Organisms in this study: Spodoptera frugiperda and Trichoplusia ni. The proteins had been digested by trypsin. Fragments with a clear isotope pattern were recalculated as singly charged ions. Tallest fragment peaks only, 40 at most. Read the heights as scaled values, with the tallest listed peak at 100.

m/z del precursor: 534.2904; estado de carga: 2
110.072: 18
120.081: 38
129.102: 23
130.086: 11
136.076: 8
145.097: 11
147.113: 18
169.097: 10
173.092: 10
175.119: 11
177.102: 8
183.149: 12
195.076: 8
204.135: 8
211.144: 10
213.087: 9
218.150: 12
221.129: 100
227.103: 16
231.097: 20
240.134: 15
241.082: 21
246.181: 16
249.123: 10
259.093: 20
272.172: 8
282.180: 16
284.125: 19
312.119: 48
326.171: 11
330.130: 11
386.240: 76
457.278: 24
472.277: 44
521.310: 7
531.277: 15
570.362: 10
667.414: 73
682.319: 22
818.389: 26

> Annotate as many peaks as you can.
147.113: y1, 218.150: y2, 386.240: y4, 457.278: y5, 570.362: y6, 667.414: y7, 259.093: b2, 330.130: b3, 129.102: y1-H2O, 130.086: y1-NH3, 241.082: b2-H2O, 312.119: b3-H2O, 231.097: a2, 169.097: AP internal, 183.149: PL-CO internal, 211.144: PL internal, 240.134: AAP internal, 282.180: APL internal, 521.310: PLAPAA internal

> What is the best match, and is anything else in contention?
EEAAPLAPAAK
P(correct): 99%

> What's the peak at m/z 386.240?
m/z 386.240, ion y4, the last 4 residues (PAAK), charge 1+.

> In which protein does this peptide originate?
glycogenin glucosyltransferase (LOC118269648, A0A9R0DXC1, Spodoptera frugiperda), residues 1098 to 1108; it is shared, with other genes numbering 1.

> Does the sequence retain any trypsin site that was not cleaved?
Count: 0.

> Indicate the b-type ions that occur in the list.
b2 and b3.